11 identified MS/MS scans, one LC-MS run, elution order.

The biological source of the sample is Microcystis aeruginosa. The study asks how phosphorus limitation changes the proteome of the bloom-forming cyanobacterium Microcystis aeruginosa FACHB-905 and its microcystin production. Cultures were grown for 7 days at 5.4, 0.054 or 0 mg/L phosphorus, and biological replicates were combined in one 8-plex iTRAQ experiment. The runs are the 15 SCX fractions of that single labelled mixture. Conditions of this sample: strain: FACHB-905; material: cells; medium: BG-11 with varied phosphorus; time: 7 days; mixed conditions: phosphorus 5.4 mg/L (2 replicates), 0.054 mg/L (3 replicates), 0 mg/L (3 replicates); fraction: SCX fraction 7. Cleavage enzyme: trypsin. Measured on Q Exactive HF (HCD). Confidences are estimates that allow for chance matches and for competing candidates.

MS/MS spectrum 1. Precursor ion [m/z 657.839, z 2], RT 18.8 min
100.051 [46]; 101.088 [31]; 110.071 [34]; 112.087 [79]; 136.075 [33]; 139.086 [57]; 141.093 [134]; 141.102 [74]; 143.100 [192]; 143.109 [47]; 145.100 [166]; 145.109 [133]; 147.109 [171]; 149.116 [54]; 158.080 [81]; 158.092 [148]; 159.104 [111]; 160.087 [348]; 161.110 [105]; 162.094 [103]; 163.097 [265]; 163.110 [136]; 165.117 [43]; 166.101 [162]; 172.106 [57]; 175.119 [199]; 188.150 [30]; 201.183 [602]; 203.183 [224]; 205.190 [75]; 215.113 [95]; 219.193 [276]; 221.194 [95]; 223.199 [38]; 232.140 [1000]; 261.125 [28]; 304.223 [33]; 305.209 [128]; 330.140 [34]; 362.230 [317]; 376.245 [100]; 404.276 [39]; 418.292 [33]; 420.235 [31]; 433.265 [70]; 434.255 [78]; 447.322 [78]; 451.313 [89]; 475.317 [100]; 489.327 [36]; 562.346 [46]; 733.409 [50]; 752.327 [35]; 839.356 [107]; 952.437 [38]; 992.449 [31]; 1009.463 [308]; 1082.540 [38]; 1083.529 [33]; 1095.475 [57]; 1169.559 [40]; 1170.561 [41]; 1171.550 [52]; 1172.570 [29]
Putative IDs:
* [iTRAQ8plex]-GISGNSFDGR picked at isotope +1 (firm, 99%)
Theoretical neutral mass: 1312.6678 Da | Cleavages seen: 6 of 9 | Species: Microcystis aeruginosa | Neutral mass: 1313.663 Da (M+1 peak) | Order not shown by the fragments: G4-N5, S6-D8
Peak labels: 175.119 y1; 232.140 y2; 752.327 y7; 839.356 y8; 952.437 y9; 362.230 b1; 475.317 b2; 562.346 b3; 733.409 b5; 1082.540 b8; 158.092 y1-NH3; 215.113 y2-NH3; 330.140 y3-NH3; 447.322 a2; 112.087 immonium R-NH3; 305.209 whole tag

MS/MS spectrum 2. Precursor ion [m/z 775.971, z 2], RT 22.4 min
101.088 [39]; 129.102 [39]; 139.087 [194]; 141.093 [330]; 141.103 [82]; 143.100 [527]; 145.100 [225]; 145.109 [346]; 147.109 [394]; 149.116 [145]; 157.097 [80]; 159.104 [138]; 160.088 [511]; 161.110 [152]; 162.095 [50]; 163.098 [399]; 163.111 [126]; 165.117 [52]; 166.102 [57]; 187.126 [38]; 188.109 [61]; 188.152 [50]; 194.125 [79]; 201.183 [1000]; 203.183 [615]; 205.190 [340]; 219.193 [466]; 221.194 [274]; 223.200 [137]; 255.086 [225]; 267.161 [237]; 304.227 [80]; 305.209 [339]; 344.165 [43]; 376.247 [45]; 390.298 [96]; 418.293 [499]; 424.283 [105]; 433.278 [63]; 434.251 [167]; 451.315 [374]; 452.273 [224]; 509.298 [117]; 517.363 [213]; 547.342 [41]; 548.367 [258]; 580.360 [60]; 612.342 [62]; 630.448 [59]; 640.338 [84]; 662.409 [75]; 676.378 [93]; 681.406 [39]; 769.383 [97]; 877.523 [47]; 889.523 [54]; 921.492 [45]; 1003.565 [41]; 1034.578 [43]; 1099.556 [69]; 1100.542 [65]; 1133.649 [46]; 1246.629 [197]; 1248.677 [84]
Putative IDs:
* [iTRAQ8plex]-IVLGSN[Deamidated]NPK[iTRAQ8plex] (good, 90%)
Theoretical neutral mass: 1549.9289 Da | Cleavages seen: 6 of 8 | Species: Microcystis aeruginosa | Neutral mass: 1549.927 Da | Order not shown by the fragments: G4-N6
Peak labels: 451.315 y1; 548.367 y2; 662.409 y3; 921.492 y6; 1034.578 y7; 1133.649 y8; 418.293 b1; 517.363 b2; 630.448 b3; 889.523 b6; 1003.565 b7; 390.298 a1; 305.209 whole tag

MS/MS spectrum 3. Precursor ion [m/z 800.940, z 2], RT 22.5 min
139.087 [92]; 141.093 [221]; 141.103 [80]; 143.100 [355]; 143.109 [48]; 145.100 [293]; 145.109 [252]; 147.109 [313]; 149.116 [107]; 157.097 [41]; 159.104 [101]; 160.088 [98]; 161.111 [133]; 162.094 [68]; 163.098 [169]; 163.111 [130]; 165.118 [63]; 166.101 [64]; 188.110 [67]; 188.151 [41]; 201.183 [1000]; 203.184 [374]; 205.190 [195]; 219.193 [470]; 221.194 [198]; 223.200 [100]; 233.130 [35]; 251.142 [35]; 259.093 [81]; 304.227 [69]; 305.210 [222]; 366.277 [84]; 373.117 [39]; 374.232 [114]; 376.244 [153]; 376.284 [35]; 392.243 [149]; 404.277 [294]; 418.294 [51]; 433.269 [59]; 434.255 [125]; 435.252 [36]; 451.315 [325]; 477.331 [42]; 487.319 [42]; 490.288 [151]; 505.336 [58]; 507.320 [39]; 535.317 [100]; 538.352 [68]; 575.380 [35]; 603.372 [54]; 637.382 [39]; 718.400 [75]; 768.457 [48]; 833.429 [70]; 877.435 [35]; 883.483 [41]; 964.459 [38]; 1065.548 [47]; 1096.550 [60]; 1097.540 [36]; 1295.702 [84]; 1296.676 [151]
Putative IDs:
* [iTRAQ8plex]-ANLN[Deamidated]DMVSK[iTRAQ8plex] (good, 90%)
Theoretical neutral mass: 1599.8752 Da | Cleavages seen: 8 of 8 | Species: Microcystis aeruginosa | Neutral mass: 1599.865 Da | Order not shown by the fragments: none
Peak labels: 451.315 y1; 538.352 y2; 768.457 y4; 883.483 y5; 376.244 b1; 490.288 b2; 603.372 b3; 718.400 b4; 833.429 b5; 964.459 b6; 575.380 a3; 305.210 whole tag

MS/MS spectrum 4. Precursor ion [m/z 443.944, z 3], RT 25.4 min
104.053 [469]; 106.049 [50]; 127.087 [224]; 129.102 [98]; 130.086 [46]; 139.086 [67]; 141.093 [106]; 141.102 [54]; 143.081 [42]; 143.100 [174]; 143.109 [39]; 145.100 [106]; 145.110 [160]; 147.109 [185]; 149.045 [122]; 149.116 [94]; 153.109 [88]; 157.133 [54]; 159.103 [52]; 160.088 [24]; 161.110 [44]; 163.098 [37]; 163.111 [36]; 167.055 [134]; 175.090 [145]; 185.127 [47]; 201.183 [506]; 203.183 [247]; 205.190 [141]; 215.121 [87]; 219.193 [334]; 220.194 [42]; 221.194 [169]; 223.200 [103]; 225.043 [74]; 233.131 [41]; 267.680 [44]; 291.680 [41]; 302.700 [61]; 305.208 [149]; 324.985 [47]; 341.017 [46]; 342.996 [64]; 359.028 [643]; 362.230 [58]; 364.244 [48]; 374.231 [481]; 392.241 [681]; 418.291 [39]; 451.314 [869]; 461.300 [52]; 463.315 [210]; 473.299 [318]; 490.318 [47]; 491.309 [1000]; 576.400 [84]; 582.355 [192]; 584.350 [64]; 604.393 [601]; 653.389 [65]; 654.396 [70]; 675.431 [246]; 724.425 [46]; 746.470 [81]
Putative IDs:
* [iTRAQ8plex]-SVLAAMK[iTRAQ8plex] picked at isotope +2 (firm, 99%)
Theoretical neutral mass: 1326.8155 Da | Cleavages seen: 6 of 6 | Species: Microcystis aeruginosa | Neutral mass: 1328.810 Da (M+2 peak) | Order not shown by the fragments: none
Peak labels: 451.314 y1; 582.355 y2; 291.680 y2^2; 653.389 y3; 724.425 y4; 392.241 b1; 491.309 b2; 604.393 b3; 675.431 b4; 746.470 b5; 473.299 b2-H2O; 364.244 a1; 463.315 a2; 576.400 a3; 143.081 int. AA; 157.133 int. LA-CO; 185.127 int. LA; 104.053 immonium M; 305.208 whole tag; 654.396 y3 M+1

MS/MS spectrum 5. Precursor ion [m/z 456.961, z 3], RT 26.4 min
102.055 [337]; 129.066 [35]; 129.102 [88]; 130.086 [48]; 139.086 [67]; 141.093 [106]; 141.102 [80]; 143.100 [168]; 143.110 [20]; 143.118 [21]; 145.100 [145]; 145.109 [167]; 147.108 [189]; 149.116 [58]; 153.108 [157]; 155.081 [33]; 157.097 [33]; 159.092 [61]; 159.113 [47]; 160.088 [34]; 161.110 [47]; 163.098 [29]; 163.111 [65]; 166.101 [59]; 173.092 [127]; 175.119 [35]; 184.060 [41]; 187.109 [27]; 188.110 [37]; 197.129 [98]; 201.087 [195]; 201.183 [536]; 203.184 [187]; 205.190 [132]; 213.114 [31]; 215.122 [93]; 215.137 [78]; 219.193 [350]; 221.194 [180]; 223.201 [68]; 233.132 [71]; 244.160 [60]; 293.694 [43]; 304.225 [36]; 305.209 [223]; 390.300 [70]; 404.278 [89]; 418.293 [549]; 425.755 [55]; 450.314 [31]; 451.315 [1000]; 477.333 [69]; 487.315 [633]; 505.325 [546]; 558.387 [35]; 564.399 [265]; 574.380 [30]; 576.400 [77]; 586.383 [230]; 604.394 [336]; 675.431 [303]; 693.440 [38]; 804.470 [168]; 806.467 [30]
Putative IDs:
* [iTRAQ8plex]-LSVAEIK[iTRAQ8plex] picked at isotope +1 (firm, 99%)
Theoretical neutral mass: 1366.8645 Da | Cleavages seen: 6 of 6 | Species: Microcystis aeruginosa | Neutral mass: 1367.861 Da (M+1 peak) | Order not shown by the fragments: none
Peak labels: 451.315 y1; 564.399 y2; 693.440 y3; 418.293 b1; 505.325 b2; 604.394 b3; 675.431 b4; 804.470 b5; 487.315 b2-H2O; 586.383 b3-H2O; 390.300 a1; 477.333 a2; 576.400 a3; 173.092 int. AE-CO; 201.087 int. AE; 102.055 immonium E; 305.209 whole tag

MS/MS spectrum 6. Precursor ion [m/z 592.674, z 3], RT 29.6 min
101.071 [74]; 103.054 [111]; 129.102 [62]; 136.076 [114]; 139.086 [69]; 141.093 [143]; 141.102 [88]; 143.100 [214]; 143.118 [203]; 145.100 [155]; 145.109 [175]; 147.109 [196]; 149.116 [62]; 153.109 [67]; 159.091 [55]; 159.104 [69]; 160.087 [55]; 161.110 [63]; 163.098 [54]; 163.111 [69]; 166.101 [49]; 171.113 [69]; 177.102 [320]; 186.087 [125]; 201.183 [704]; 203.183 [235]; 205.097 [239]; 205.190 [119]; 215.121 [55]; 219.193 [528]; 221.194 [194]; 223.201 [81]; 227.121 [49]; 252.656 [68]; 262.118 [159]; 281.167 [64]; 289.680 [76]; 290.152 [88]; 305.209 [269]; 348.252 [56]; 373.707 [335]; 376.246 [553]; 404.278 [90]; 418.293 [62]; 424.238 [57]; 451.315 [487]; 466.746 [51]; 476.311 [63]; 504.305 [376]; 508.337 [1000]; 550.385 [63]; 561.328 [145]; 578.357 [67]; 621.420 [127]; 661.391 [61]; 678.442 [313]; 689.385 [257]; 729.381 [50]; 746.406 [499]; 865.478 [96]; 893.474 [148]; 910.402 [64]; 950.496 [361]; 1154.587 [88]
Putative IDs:
* [iTRAQ8plex]-AQGQGFGFGLGK[iTRAQ8plex] picked at isotope +1 (firm, 99%)
Theoretical neutral mass: 1773.9987 Da | Cleavages seen: 11 of 11 | Species: Microcystis aeruginosa | Neutral mass: 1775.000 Da (M+1 peak) | Order not shown by the fragments: none
Peak labels: 451.315 y1; 508.337 y2; 621.420 y3; 678.442 y4; 376.246 b1; 504.305 b2; 561.328 b3; 689.385 b4; 746.406 b5; 893.474 b6; 950.496 b7; 1154.587 b9; 729.381 b5-NH3; 348.252 a1; 476.311 a2; 661.391 a4; 865.478 a6; 143.118 int. GL-CO; 171.113 int. GL; 177.102 int. GF-CO; 186.087 int. QG; 205.097 int. GF; 262.118 int. GFG; 101.071 immonium Q; 305.209 whole tag

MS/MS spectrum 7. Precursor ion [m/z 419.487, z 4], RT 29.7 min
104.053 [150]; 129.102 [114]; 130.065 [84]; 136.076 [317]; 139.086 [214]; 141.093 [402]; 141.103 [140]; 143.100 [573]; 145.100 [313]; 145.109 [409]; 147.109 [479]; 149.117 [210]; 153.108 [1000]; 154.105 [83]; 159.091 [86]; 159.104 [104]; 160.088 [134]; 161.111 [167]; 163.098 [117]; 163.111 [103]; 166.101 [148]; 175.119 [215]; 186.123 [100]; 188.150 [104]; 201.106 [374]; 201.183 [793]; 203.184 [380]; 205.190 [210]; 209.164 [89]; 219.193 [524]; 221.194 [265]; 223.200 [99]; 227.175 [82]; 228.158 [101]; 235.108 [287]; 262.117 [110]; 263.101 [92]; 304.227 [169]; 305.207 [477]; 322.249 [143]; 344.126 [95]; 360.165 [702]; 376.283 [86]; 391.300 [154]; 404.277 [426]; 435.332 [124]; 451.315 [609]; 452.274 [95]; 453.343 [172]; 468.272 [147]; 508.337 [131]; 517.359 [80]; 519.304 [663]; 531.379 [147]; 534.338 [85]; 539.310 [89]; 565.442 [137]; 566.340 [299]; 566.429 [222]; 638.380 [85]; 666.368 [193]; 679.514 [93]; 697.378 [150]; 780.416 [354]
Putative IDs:
* [iTRAQ8plex]-VDFNVPMDK[iTRAQ8plex] picked at isotope +2 (firm, 99%)
Theoretical neutral mass: 1671.9116 Da | Cleavages seen: 7 of 8 | Species: Microcystis aeruginosa | Neutral mass: 1673.919 Da (M+2 peak) | Order not shown by the fragments: V5-P6
Peak labels: 451.315 y1; 566.340 y2; 697.378 y3; 404.277 b1; 519.304 b2; 666.368 b3; 780.416 b4; 376.283 a1; 638.380 a3; 104.053 immonium M; 305.207 whole tag

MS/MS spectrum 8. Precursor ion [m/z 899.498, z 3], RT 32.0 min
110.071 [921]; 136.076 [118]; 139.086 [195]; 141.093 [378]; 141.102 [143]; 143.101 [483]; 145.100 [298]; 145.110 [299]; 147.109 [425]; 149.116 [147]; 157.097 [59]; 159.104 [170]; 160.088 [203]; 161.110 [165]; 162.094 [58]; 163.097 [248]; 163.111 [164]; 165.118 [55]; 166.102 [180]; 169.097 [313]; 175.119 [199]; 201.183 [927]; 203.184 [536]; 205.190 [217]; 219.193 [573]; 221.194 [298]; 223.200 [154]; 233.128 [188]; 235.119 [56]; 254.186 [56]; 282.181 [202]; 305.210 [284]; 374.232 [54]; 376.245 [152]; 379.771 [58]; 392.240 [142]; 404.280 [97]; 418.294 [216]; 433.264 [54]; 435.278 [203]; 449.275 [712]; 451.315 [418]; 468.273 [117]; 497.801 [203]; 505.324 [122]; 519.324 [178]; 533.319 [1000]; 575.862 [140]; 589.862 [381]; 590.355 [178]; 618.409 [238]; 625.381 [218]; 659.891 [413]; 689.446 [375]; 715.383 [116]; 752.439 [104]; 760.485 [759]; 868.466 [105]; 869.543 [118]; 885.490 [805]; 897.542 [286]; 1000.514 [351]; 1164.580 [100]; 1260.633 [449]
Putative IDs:
* [iTRAQ8plex]-SLLAAHPAIASVPYN[Deamidated]GLGQQQVR picked at isotope +1 (good, 90%)
Theoretical neutral mass: 2694.4760 Da | Cleavages seen: 15 of 22 | Species: Microcystis aeruginosa | Neutral mass: 2695.472 Da (M+1 peak) | Order not shown by the fragments: S11-V12, P13-Y14, G16-L17, G18-V22
Peak labels: 175.119 y1; 715.383 y6; 885.490 y8; 1000.514 y9; 1260.633 y11; 392.240 b1; 505.324 b2; 618.409 b3; 689.446 b4; 760.485 b5; 897.542 b6; 449.275 b6^2; 497.801 b7^2; 533.319 b8^2; 589.862 b9^2; 625.381 b10^2; 868.466 y8-NH3; 659.891 b11-H2O^2; 869.543 a6; 141.102 int. PA-CO; 169.097 int. PA; 235.119 int. HP; 282.181 int. PAI; 110.071 immonium H; 136.076 immonium Y; 305.210 whole tag

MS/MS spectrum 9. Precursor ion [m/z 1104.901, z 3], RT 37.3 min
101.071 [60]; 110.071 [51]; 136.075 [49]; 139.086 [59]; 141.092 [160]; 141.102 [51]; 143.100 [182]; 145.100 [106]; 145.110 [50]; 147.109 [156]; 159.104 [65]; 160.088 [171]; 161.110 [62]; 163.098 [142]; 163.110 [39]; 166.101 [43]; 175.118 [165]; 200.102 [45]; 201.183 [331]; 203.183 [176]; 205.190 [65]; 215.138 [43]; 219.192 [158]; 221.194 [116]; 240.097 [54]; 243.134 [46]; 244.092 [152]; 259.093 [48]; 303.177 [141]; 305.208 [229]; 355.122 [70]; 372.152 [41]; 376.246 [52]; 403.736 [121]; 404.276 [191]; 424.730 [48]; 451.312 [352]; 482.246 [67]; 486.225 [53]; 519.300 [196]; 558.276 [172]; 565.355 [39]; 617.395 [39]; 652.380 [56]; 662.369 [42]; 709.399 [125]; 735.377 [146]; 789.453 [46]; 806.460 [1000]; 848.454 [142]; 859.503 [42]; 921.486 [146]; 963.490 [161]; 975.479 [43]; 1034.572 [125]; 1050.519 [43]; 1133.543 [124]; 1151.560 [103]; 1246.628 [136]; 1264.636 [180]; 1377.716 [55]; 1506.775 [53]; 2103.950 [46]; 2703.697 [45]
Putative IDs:
* [iTRAQ8plex]-VDSELDSTLLEQDQASEIIDPGSNK[iTRAQ8plex] picked at isotope +1 (good, 90%)
Theoretical neutral mass: 3310.6877 Da | Cleavages seen: 17 of 24 | Species: Microcystis aeruginosa | Neutral mass: 3311.681 Da (M+1 peak) | Order not shown by the fragments: S3-E4, Q12-I18
Peak labels: 451.312 y1; 565.355 y2; 652.380 y3; 709.399 y4; 806.460 y5; 403.736 y5^2; 921.486 y6; 1034.572 y7; 404.276 b1; 519.300 b2; 735.377 b4; 848.454 b5; 963.490 b6; 1050.519 b7; 1151.560 b8; 1264.636 b9; 1377.716 b10; 1506.775 b11; 1133.543 b8-H2O; 1246.628 b9-H2O; 200.102 int. QA; 215.138 int. TL; 243.134 int. EL; 244.092 int. QD; 101.071 immonium Q; 305.208 whole tag

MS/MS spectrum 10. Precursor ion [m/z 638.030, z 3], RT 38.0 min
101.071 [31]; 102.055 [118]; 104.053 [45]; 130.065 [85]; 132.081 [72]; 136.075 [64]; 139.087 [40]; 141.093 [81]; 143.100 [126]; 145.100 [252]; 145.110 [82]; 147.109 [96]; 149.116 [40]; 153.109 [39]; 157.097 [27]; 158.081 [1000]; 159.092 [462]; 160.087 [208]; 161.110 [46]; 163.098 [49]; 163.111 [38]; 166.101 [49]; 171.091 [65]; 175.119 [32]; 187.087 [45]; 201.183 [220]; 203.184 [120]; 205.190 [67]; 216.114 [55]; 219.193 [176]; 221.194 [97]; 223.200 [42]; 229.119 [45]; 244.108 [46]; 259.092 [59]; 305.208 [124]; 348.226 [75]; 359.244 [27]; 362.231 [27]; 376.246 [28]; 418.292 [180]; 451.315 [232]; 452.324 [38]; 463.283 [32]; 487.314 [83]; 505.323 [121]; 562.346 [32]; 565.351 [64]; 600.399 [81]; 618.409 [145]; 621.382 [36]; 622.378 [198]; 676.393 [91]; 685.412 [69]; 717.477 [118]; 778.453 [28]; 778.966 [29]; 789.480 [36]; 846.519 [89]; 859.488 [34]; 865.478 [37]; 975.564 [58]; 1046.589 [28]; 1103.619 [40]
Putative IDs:
* [iTRAQ8plex]-LSIVEEAGWGNK[iTRAQ8plex] picked at isotope +1 (firm, 99%)
Theoretical neutral mass: 1910.0723 Da | Cleavages seen: 11 of 11 | Species: Microcystis aeruginosa | Neutral mass: 1911.068 Da (M+1 peak) | Order not shown by the fragments: none
Peak labels: 451.315 y1; 565.351 y2; 622.378 y3; 865.478 y5; 418.292 b1; 505.323 b2; 618.409 b3; 717.477 b4; 846.519 b5; 975.564 b6; 1046.589 b7; 1103.619 b8; 487.314 b2-H2O; 600.399 b3-H2O; 102.055 immonium E; 159.092 immonium W; 305.208 whole tag

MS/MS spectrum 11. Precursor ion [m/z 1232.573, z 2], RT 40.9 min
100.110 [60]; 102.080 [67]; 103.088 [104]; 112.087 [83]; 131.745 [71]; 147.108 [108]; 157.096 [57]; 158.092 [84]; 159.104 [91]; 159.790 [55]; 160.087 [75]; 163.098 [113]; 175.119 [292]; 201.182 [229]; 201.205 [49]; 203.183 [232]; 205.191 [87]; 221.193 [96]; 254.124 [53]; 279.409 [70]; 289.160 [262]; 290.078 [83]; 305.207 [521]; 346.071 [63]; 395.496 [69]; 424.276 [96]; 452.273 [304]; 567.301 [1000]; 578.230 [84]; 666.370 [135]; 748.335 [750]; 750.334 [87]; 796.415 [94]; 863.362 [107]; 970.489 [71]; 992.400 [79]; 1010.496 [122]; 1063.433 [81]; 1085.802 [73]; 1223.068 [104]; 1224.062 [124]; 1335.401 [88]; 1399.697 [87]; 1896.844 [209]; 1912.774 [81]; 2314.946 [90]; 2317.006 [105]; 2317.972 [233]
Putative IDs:
* [iTRAQ8plex]-FDVETNLFEAEDAVC[Carbamidomethyl]EGGR picked at isotope +2 (firm, 99%)
Theoretical neutral mass: 2461.1374 Da | Cleavages seen: 11 of 18 | Species: Microcystis aeruginosa | Neutral mass: 2463.131 Da (M+2 peak) | Order not shown by the fragments: E4-N6, L7-E9, A13-V14, C15-E16
Peak labels: 175.119 y1; 289.160 y3; 578.230 y5; 748.335 y7; 863.362 y8; 992.400 y9; 1063.433 y10; 452.273 b1; 567.301 b2; 666.370 b3; 1010.496 b6; 1399.697 b9; 158.092 y1-NH3; 424.276 a1; 1223.068 precursor-NH3^2; 290.078 int. C[Carbamidomethyl]E; 112.087 immonium R-NH3